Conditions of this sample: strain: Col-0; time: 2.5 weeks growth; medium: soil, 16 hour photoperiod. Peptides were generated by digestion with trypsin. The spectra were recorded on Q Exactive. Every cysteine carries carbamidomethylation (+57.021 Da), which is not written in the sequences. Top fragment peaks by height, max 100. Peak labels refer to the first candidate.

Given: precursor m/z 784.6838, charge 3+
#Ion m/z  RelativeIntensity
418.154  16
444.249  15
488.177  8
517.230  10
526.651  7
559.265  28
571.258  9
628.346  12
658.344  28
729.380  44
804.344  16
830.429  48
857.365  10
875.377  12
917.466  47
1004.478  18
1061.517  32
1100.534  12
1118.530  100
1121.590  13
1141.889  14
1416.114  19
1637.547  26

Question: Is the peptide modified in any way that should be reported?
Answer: No modification to report.

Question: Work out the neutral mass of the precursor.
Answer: 2351.030 Da, found by subtracting 1.00728 from the m/z and multiplying the difference by 3.

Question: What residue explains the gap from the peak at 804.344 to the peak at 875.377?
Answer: The residue mass of alanine (A) is 71.037, which matches the gap of 71.033.

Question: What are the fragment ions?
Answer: y4 at 444.249, y5 at 559.265, y6 at 658.344, y7 at 729.380, y8 at 830.429, y9 at 917.466, y10 at 1004.478, y11 at 1061.517, y12 at 1118.530, b4 at 418.154, b5 at 517.230, b8 at 804.344, b9 at 875.377, y12-H2O at 1100.534, b9-H2O at 857.365

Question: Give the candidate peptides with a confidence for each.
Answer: NSSEVSAEAETEGGSSTAVDEAPK - 0.99